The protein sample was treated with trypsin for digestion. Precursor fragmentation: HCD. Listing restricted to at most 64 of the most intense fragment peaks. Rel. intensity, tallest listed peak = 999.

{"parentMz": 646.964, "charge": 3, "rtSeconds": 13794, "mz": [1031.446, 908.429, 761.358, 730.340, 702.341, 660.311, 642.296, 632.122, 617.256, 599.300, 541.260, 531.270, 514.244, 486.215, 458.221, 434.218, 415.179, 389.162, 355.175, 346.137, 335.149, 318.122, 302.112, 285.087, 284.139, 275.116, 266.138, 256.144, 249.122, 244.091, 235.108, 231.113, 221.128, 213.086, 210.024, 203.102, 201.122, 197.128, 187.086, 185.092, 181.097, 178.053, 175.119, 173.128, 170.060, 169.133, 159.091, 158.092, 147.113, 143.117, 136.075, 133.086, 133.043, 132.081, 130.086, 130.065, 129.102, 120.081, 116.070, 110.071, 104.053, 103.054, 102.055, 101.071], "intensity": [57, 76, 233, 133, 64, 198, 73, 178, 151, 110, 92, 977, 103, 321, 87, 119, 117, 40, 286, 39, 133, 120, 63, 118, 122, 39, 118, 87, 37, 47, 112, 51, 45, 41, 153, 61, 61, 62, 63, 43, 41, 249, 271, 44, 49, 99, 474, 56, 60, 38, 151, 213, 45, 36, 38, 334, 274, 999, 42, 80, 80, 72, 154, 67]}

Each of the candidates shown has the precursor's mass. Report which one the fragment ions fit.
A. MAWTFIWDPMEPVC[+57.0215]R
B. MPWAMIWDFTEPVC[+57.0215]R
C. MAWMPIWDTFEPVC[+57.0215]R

Final answer: B, MPWAMIWDFTEPVC[+57.0215]R.

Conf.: 99%
Ion assignments: 175.119 is y1 | 335.149 is y2 | 434.218 is y3 | 531.270 is y4 | 266.138 is y4++ | 660.311 is y5 | 761.358 is y6 | 908.429 is y7 | 415.179 is b3 | 486.215 is b4 | 617.256 is b5 | 730.340 is b6 | 1031.446 is b8 | 158.092 is y1-NH3 | 318.122 is y2-NH3 | 514.244 is y4-NH3 | 642.296 is y5-H2O | 458.221 is a4 | 702.341 is a6 | 169.133 is internal PV-CO | 197.128 is internal PV | 221.128 is internal FT-CO | 231.113 is internal FT-H2O | 249.122 is internal FT | 256.144 is internal PW-CO | 284.139 is internal PW | 302.112 is internal WD | 355.175 is internal PWA | 389.162 is internal WAM | 599.300 is internal PWAMI | 102.055 is imm E | 104.053 is imm M | 120.081 is imm F | 133.043 is imm C(cam) | 159.091 is imm W